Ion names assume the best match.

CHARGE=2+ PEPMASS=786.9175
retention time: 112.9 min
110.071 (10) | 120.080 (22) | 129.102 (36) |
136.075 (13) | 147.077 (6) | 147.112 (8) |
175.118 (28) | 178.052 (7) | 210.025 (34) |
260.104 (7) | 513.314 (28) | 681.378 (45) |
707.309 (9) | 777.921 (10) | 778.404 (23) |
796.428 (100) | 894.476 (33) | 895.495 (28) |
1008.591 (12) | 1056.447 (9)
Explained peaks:
y8: 796.428
y5: 513.314
y9: 895.495
y1: 175.118
p-NH3++: 778.404
imm. F: 120.080
Proposed sequence: GISC[+57.0215]FLVPADAPGIR (highly likely)
Calculated monoisotopic mass: 1571.8130 Da
Precursor error: +4.7 ppm
Bonds covered: 4 of 14
Source protein: Cyclohexane-1-carbonyl-CoA dehydrogenase (PA0746, Q9I5I3)
Residues: 178-192
Measured neutral mass: 1571.820 Da

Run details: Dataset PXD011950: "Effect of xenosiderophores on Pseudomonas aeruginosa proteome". This one is from Pseudomonas aeruginosa PAO1. Recorded for this sample: strain: PAO1; material: cell lysate; medium: iron-starvation medium. Digestion: trypsin. Data were collected on Q Exactive.